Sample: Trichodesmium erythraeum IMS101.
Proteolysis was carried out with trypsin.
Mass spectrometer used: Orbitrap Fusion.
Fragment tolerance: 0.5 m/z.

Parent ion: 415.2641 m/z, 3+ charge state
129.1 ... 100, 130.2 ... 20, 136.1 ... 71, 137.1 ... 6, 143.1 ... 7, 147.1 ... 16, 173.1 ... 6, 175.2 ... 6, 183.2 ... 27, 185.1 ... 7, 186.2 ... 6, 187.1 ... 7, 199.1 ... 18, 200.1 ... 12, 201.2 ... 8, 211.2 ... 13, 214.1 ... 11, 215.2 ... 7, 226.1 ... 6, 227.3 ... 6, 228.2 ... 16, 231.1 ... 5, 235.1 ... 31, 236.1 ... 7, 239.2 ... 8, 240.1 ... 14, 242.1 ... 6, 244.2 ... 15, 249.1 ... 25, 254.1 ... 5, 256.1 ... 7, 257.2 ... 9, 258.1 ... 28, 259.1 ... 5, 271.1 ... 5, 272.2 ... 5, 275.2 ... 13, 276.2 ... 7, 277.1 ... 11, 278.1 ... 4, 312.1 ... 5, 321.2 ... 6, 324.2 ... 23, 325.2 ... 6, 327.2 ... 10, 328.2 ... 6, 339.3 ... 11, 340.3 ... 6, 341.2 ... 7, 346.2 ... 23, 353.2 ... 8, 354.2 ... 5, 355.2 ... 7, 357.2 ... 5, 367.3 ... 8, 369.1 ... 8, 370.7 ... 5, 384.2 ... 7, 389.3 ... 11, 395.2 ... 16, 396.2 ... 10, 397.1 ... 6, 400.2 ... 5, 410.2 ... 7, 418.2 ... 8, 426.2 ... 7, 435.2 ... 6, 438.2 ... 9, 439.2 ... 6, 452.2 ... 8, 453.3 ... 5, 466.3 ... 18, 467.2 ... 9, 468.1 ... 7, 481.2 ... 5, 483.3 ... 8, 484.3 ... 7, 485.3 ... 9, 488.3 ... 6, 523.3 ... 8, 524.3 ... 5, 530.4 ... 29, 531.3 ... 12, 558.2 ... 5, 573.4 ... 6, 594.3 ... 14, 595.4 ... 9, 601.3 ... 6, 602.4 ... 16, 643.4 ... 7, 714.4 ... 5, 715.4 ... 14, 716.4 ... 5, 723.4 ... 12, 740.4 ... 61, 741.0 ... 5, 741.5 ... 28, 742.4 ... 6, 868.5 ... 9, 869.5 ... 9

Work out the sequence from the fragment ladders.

Precursor m/z = 415.2641, charge = 3+, neutral mass = 1242.770 Da.

y fragments, read from the C-terminus, starting with one water and one proton (19.018):
y1 147.1: +128.1 = K/Q
y2 275.2: +128.1 = K/Q
y3 346.2: +71.0 = A
y5 530.4: +184.2 = possibly A + L/I, or P + S (order not shown)
y6 643.4: +113.0 = L/I
y7 740.4: +97.0 = P
y8 868.5: +128.1 = K/Q
Between the last y ion and the whole peptide (MH+): 375.3 = an unread stretch

For the b series, read from the N-terminus and start from a proton (1.007):
b2 277.1: +276.1 = possibly E + F, or E + M(+15.99), or L/I + Y (order not shown)
b? 601.3: +324.2 = an unread stretch
b? 714.4: +113.1 = L/I

Between the cleavages of b 277.1 and y 868.5, by the precursor mass: 99.2 = V

These steps get as far as (276.1 Da)V(K/Q)PL(184.2 Da)A(K/Q)(K/Q), leaving the gaps open. L stands for leucine or isoleucine, which have the same mass.

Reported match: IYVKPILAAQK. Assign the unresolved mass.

The gap of 276.1 is IY, calculated 276.147.
The gap of 184.2 is LA, calculated 184.121.
Total: 1242.770 Da calculated, 1242.770 Da from the precursor.

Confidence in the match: confident, 99%
Peak labels: 147.1 -> y1 +K; 275.2 -> y2 +Q; 346.2 -> y3 +A; 530.4 -> y5 +LA; 643.4 -> y6 +I; 740.4 -> y7 +P; 370.7 -> y7^2; 868.5 -> y8 +K; 277.1 -> b2 +IY; 601.3 -> b5 +VKP; 714.4 -> b6 +I; 485.3 -> b9^2 +LAA; 129.1 -> y1-18; 258.1 -> y2-17; 400.2 -> y4-17; 723.4 -> y7-17; 249.1 -> a2; 136.1 -> immonium Y; 531.3 -> y5 M+1